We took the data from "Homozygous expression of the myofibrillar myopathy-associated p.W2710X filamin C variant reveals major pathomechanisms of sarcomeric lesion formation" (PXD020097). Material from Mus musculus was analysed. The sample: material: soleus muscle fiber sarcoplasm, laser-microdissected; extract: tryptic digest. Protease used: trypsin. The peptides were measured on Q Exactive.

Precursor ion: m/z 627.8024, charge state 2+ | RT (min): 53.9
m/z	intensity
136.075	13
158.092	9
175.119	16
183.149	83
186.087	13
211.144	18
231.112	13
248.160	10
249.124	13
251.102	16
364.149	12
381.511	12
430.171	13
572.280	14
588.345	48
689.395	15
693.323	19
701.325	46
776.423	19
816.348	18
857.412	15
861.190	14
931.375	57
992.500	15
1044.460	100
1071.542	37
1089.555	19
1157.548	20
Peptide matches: {"PLLDDEAYYR": "almost certain"}
PTMs: none
Formula: C57H83N13O19
Theoretical neutral mass: 1253.5928 Da
Error: -2.0 ppm
From protein: Carnitine O-palmitoyltransferase 1, muscle isoform (Cpt1b, Q924X2)
Protein positions: 194-203
Precursor neutral mass: 1253.590 Da
Annotated peaks:
y1 175.119
y4 572.280
y5 701.325
y6 816.348
y7 931.375
y8 1044.460
y9 1157.548
b2 211.144
y1-NH3 158.092
a2 183.149
internal EAY 364.149
imm Y 136.075